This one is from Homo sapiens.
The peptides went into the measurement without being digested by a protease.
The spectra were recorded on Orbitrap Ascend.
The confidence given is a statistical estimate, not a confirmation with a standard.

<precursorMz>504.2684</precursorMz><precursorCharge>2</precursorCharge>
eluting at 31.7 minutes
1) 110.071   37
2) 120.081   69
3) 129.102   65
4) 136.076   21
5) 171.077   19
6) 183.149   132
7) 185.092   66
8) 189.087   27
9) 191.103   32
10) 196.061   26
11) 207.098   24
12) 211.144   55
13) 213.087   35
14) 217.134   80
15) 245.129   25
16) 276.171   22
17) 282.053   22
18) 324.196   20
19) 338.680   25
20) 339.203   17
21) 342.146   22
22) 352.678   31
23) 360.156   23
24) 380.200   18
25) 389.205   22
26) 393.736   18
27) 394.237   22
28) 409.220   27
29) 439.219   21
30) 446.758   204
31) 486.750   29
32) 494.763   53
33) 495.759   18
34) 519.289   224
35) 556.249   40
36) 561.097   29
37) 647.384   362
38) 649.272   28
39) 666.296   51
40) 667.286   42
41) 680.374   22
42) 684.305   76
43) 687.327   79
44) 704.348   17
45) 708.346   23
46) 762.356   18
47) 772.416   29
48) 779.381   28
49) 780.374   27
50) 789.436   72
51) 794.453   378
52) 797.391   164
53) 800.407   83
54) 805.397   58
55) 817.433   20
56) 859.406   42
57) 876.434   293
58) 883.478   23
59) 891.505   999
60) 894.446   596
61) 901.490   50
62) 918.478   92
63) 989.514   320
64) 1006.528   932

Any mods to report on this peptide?
Modifications to report: none.

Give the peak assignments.
y2 +TA at 191.103; y5 +NNH at 556.249; y6 +Q at 684.305; y7 +L at 797.391; y8 +P at 894.446; b2 +LP at 211.144; b6 at 680.374; b7 +H at 817.433; b7 2+ at 409.220; b8 +T at 918.478; y6-H2O at 666.296; y6-NH3 at 667.286; y7-H2O at 779.381; y8-H2O at 876.434; b7-NH3 at 800.407; a2 at 183.149; a7 at 789.436; p-NH3 2+ at 495.759; internal PLQ at 339.203; internal PLQNNH at 704.348; immonium H at 110.071

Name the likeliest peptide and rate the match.
LPLQNNHTA
Confidence in the match: 99%
Runners-up: none
Another precursor seems to contribute: DPFKARVSS, charge 2, m/z 503.77; its peaks: b2 at 213.087; b3 at 360.156; y5 at 519.289; y6 at 647.384; y7 at 794.453; y8 at 891.505; b8 at 901.490